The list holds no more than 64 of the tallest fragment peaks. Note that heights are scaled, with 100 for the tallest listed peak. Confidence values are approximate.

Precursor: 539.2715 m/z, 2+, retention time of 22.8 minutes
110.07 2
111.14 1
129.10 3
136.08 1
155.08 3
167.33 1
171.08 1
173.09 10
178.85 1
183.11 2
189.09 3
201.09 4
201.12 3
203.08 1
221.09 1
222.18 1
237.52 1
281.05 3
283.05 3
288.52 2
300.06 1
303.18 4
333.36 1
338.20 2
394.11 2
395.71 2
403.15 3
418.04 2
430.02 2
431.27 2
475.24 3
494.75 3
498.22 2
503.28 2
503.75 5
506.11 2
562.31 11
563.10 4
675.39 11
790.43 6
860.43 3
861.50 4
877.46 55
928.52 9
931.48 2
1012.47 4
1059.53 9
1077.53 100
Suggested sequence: AESDIMKRQ
Certainty: secure
Runners-up: -
Bond coverage: 8 of 8 | Precursor neutral mass: 1076.528 Da
Assignments: p = 1077.53; y7 = 877.46; y5 = 675.39; y4 = 562.31; a2 = 173.09; y6 = 790.43; y8++ = 503.75; b2 = 201.09; y2 = 303.18; y8-H2O++ = 494.75; y7-NH3 = 860.43; b4 = 403.15; b8 = 931.48; y3 = 431.27; y5++ = 338.20; y6++ = 395.71; b5-H2O = 498.22

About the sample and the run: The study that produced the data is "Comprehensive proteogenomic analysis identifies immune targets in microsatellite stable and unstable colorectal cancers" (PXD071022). The sample is from Homo sapiens. Experimental condition: material: primary tumor tissue (large intestine); clinical group: colorectal adenocarcinoma; extract: HLA class I peptides (W6/32 immunoprecipitation). A protease was not used on the sample before the peptides were measured. The experiment used Orbitrap Ascend as its mass spectrometer.